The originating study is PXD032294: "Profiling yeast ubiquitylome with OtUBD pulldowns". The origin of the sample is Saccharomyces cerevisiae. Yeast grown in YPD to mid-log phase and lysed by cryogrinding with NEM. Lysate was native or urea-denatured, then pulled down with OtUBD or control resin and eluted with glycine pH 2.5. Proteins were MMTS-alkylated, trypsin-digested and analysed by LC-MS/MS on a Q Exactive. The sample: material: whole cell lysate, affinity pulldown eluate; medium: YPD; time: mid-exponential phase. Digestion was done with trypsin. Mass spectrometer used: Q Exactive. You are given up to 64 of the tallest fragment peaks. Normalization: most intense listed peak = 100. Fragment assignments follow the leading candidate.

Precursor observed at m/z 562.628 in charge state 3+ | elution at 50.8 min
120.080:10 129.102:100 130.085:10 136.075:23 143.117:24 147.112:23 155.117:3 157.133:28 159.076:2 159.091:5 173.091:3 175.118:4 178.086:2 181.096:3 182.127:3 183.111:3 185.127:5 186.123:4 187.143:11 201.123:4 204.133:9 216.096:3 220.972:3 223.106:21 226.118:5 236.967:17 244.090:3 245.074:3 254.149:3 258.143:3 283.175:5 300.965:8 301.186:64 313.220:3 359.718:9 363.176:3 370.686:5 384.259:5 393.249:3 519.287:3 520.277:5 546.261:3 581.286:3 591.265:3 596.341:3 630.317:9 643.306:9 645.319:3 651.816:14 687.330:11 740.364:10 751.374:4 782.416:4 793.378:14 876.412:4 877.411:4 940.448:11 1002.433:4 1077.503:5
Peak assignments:
* 129.10 = y1-H2O+
* 301.19 = y3+
* 157.13 = a2+
* 136.08 = imm Y
* 147.11 = y1+
* 793.38 = y7+
* 651.82 = y11++
* 940.45 = y8+
* 687.33 = y12++
* 120.08 = imm F
* 130.09 = y1-NH3+
* 630.32 = y6+
* 204.13 = y2+
* 226.12 = int PQ
* 283.18 = y3-H2O+
* 1077.50 = y9+
* 384.26 = b4+
* 185.13 = b2+
* 751.37 = y13++
* 186.12 = y2-H2O+
* 313.22 = b3+
* 363.18 = int PQH
* 216.10 = int SQ
Suggested sequence: ALKAPQHFYNSQPGK
Estimated probability: 0.99
Modified residues: none; Share of listed intensity explained: 65%; Bonds covered: 10 of 14; Observed mass: 1684.862 Da; Order not shown by the fragments: A1-L2, P5-Q6, N10-Q12